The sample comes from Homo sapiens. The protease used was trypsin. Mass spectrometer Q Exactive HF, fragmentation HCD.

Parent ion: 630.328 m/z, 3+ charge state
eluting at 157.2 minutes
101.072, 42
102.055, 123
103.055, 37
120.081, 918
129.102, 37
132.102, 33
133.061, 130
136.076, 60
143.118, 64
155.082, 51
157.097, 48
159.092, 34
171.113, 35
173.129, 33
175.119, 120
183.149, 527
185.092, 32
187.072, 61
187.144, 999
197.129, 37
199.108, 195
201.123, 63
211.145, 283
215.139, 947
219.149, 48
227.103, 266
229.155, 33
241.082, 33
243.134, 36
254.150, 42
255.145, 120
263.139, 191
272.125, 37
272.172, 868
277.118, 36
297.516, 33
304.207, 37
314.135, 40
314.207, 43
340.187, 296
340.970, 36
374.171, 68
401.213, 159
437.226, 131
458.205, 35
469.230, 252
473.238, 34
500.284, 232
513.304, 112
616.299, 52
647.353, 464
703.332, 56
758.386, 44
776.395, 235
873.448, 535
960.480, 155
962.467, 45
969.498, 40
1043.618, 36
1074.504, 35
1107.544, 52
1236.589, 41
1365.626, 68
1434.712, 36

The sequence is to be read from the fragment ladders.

The precursor is at m/z 630.328, its charge is 3+, and its neutral mass is 1887.962 Da.

y series, read from the C-terminus, starting from water plus a proton (19.018):
y1 175.119: +156.101 = R
y2 272.172: +97.053 = P
y3 401.213: +129.041 = E
y4 500.284: +99.071 = V
y5 647.353: +147.069 = F
y6 776.395: +129.042 = E
y7 873.448: +97.053 = P
y8 960.480: +87.032 = S
y9 1107.544: +147.064 = F
y10 1236.589: +129.045 = E
y11 1365.626: +129.037 = E
What remains between the final y ion and the whole peptide (MH+)? 523.34 = an unassigned stretch

Series: b; read from: N-terminus; start: a proton (1.007):
b2 215.139: +214.132 = maybe L/I + T; order not shown
b3 314.207: +99.068 = V

From b 314.207, y 1365.626 and the neutral mass: 210.14 = maybe L/I + P; order not shown

So far the sequence reads [gap 214.132]V[gap 210.14]EEFSPEFVEPR, with masses in place of the unread parts.

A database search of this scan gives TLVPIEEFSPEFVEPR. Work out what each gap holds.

214.132 = TL (calculated 214.132)
210.14 = PI (calculated 210.137)
Its calculated mass is 1887.962 Da, and the precursor gives 1887.962.

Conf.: 99%
Matched peaks:
| m/z | ion |
|---|---|
| 175.119 | y1 |
| 272.172 | y2 |
| 401.213 | y3 |
| 500.284 | y4 |
| 647.353 | y5 |
| 776.395 | y6 |
| 873.448 | y7 |
| 437.226 | y7^2+ |
| 960.480 | y8 |
| 1107.544 | y9 |
| 1236.589 | y10 |
| 1365.626 | y11 |
| 215.139 | b2 |
| 314.207 | b3 |
| 255.145 | y2-NH3 |
| 758.386 | y6-H2O |
| 197.129 | b2-H2O |
| 187.144 | a2 |
| 157.097 | internal SP-CO |
| 183.149 | internal PI-CO |
| 185.092 | internal SP |
| 199.108 | internal PE-CO |
| 211.145 | internal PI |
| 227.103 | internal PE |
| 243.134 | internal IE |
| 277.118 | internal EF |
| 314.135 | internal SPE |
| 340.187 | internal PIE |
| 374.171 | internal PEF |
| 469.230 | internal PIEE |
| 473.238 | internal PEFV |
| 616.299 | internal PIEEF |
| 703.332 | internal PIEEFS |
| 102.055 | imm. E |
| 120.081 | imm. F |